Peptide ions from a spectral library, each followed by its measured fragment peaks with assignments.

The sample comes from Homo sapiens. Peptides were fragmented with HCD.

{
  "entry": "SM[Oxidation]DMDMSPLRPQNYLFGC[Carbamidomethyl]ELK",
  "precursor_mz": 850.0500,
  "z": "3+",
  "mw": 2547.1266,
  "mass_to_charge": [104.053, 120.081, 129.103, 130.087, 133.043, 136.040, 136.076, 143.082, 147.113, 153.066, 154.050, 171.077, 175.119, 182.045, 191.085, 199.071, 200.038, 217.064, 218.048, 218.060, 219.080, 221.273, 226.118, 235.075, 247.075, 260.197, 263.070, 286.104, 332.091, 334.107, 347.102, 350.102, 350.219, 352.100, 362.102, 367.246, 371.230, 378.096, 389.239, 394.110, 405.144, 453.147, 454.279, 481.144, 494.170, 497.155, 502.744, 509.137, 514.159, 532.173, 549.271, 578.158, 585.319, 593.303, 596.169, 606.292, 634.188, 651.212, 684.833, 700.345, 727.210, 753.359, 762.887, 779.368, 796.231, 814.242, 823.049, 828.717, 829.051, 859.438, 859.943, 866.446, 867.954, 902.466, 902.962, 911.470, 946.412, 968.480, 976.990, 1004.479, 1011.502, 1025.996, 1029.508, 1034.503, 1069.579, 1076.024, 1100.024, 1108.014, 1129.613, 1133.532, 1143.548, 1149.027, 1157.538, 1165.532, 1290.569, 1315.648, 1368.667, 1475.717, 1561.712, 1562.741],
  "RelativeIntensity": [56, 123, 163, 86, 44, 240, 105, 412, 244, 46, 701, 321, 49, 54, 211, 62, 173, 39, 152, 47, 161, 113, 40, 610, 98, 304, 144, 180, 101, 167, 74, 985, 37, 38, 93, 57, 62, 90, 68, 41, 128, 53, 59, 102, 65, 52, 50, 69, 44, 83, 67, 137, 40, 43, 233, 305, 47, 74, 42, 48, 52, 292, 128, 72, 37, 42, 50, 140, 267, 38, 57, 145, 999, 59, 79, 940, 72, 48, 774, 130, 37, 80, 42, 926, 47, 39, 391, 64, 37, 99, 60, 79, 718, 85, 37, 39, 180, 38, 49, 62],
  "ion": ["imm(M)", "imm(F)", "y1-H2O", "y1-NH3", "imm(C(cam))", "", "imm(Y)", "", "y1", "", "", "b2-CH4SO", "", "", "internal MS-CO", "", "", "b2-H2O", "", "internal GC[Carbamidomethyl]", "internal MS", "", "internal PQ", "b2", "internal DM", "y2", "internal M[Oxidation]D", "b3-CH4SO", "b3-H2O", "internal DMS", "internal GC[Carbamidomethyl]E", "b3", "", "", "internal DMD", "internal PLR", "y3-H2O", "", "y3", "internal M[Oxidation]DM", "", "a4", "internal SPLR", "b4", "internal FGC[Carbamidomethyl]E", "", "", "internal M[Oxidation]DMD", "", "b5-CH4SO", "y4", "b5-H2O", "", "", "b5", "y5", "", "", "y11++", "", "b6", "y6", "y12++", "", "b7-H2O", "b7", "", "p-CH4SO+++", "p-CH4SO+++ M+1", "y14-NH3++", "y14-NH3++ M+1", "y7", "y14++", "y15-H2O++", "y15-NH3++", "y15++", "", "y16-NH3++", "y16++", "", "y8-H2O", "y17-NH3++", "y8", "y17++", "", "", "y18++", "", "", "", "y9", "y19-NH3++", "y19++", "", "", "", "y11", "", "", ""]
}
Match confidence: almost certain

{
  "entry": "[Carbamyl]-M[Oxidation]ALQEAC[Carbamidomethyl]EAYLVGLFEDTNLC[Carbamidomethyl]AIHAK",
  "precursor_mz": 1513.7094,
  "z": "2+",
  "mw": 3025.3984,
  "mass_to_charge": [191.047, 209.102, 217.063, 218.149, 219.079, 232.074, 241.081, 242.149, 245.058, 251.149, 258.107, 262.084, 290.079, 311.133, 312.118, 313.185, 322.186, 329.143, 332.161, 337.197, 343.105, 347.172, 355.207, 358.141, 361.116, 371.190, 375.167, 398.165, 425.200, 432.151, 439.227, 442.226, 460.222, 468.290, 472.146, 482.213, 486.197, 489.173, 503.225, 513.262, 524.178, 539.327, 560.247, 561.195, 568.270, 589.261, 595.215, 615.240, 618.214, 632.267, 639.306, 660.297, 672.224, 673.291, 675.272, 685.289, 686.276, 689.253, 699.357, 703.304, 708.298, 720.324, 802.336, 804.320, 812.439, 852.310, 863.331, 873.369, 890.416, 901.365, 909.454, 926.485, 992.378, 1027.529, 1036.429, 1063.412, 1142.555, 1235.568, 1271.598, 1272.602, 1273.578, 1371.629, 1372.641, 1373.622, 1418.664, 1419.667, 1442.664, 1443.668, 1531.743, 1570.745, 1571.752, 1588.767, 1589.772, 1687.831, 1688.837, 1783.906, 1800.918, 1801.921, 1963.957, 1964.976],
  "RelativeIntensity": [343, 136, 114, 43, 40, 57, 59, 63, 48, 40, 256, 999, 80, 53, 57, 81, 59, 386, 39, 57, 53, 207, 470, 205, 225, 102, 773, 39, 54, 50, 40, 214, 55, 140, 76, 50, 80, 57, 230, 119, 53, 173, 33, 84, 77, 44, 46, 155, 83, 744, 55, 45, 65, 35, 33, 42, 100, 73, 227, 383, 33, 62, 103, 38, 107, 47, 49, 110, 81, 57, 34, 55, 57, 209, 36, 86, 113, 41, 88, 94, 34, 64, 70, 49, 205, 214, 74, 76, 81, 46, 79, 446, 614, 208, 273, 56, 104, 199, 52, 128],
  "ion": ["b1", "internal HA", "", "y2", "", "internal AC[Carbamidomethyl]", "", "internal LQ", "", "internal IH", "internal QE", "b2", "internal C[Carbamidomethyl]E", "internal QEA-H2O", "", "internal ALQ", "internal AIH", "internal QEA", "", "y3-H2O", "internal EAC[Carbamidomethyl]-H2O", "a3", "y3", "", "internal EAC[Carbamidomethyl]", "internal LQE", "b3", "", "", "internal AC[Carbamidomethyl]EA", "b4-CH4SO", "internal ALQE", "", "y4", "", "internal C[Carbamidomethyl]AIH", "b4-NH3", "internal QEAC[Carbamidomethyl]", "b4", "", "internal C[Carbamidomethyl]EAY", "y5", "", "", "b5-CH4SO", "", "", "b5-NH3", "", "b5", "b6-CH4SO", "", "", "", "", "b6-H2O", "b6-NH3", "", "y6", "b6", "", "", "", "", "y7", "", "b7", "", "", "", "y8-NH3", "y8", "b8", "y9", "", "b9", "y10", "", "y11", "y11 M+1", "", "", "", "", "y12", "y12 M+1", "", "", "y13", "y14-H2O", "y14-NH3", "y14", "y14 M+1", "y15", "y15 M+1", "y16-NH3", "y16", "y16 M+1", "", ""]
}
Match confidence: almost certain